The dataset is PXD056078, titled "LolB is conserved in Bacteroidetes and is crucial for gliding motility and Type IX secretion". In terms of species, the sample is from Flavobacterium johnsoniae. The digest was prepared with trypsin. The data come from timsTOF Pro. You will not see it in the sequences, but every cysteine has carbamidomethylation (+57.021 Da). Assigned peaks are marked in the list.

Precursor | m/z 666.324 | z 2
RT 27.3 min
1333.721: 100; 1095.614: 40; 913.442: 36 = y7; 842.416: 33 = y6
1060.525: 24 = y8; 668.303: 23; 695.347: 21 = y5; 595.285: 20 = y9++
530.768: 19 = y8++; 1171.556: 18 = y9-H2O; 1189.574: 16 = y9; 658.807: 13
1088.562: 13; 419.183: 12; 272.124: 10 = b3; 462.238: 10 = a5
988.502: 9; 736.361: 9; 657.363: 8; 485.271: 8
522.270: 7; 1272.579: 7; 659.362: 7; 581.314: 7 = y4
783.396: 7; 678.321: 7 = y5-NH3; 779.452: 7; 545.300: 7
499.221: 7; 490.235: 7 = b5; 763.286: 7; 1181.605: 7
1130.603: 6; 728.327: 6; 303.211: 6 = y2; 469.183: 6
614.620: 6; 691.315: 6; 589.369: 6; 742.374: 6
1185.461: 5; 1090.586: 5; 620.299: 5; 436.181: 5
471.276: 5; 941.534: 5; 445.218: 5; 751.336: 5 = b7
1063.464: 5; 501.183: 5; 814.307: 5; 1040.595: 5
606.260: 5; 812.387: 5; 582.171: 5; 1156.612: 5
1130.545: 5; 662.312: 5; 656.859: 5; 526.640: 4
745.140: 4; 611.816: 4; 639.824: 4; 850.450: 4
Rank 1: AAEFAFNYDRK
P(correct): 99%
Next best: none
Molecular formula: C61H86N16O18
Theoretical neutral mass: 1330.6306 Da
Intensity explained: 35%
Bonds covered: 7 of 10
Precursor neutral mass: 1330.633 Da